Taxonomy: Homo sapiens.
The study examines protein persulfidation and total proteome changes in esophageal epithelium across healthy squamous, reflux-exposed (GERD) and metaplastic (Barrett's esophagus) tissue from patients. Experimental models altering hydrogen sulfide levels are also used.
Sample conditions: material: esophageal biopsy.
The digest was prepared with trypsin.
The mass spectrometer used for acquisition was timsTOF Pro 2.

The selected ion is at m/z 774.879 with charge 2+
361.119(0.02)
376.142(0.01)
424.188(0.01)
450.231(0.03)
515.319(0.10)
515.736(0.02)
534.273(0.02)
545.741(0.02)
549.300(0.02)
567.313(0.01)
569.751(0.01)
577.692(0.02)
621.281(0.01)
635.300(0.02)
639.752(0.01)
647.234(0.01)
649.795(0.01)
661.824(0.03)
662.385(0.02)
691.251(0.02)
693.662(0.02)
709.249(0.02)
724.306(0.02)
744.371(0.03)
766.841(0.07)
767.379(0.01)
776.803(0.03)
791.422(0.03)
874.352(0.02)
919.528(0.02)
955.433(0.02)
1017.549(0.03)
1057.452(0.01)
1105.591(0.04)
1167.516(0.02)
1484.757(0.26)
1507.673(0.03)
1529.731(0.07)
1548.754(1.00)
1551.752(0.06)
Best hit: [Gln->pyro-Glu]-QLEM[Oxidation]EKEIVSSTR 90%
Molecular formula: C64H109N17O25S; Calculated monoisotopic mass: 1547.7501 Da; Matched intensity: 50%; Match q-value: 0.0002; Source protein: Early endosome antigen 1 (EEA1, Q15075); Protein positions: 773-785; Species: Homo sapiens; Observed mass: 1547.743 Da; Stretches of unproven order: Q1-E5, S10-R13
Ions assigned: 1548.75 -> precursor; 791.42 -> y7; 450.23 -> y4; 549.30 -> y5; 919.53 -> y8; 662.39 -> y6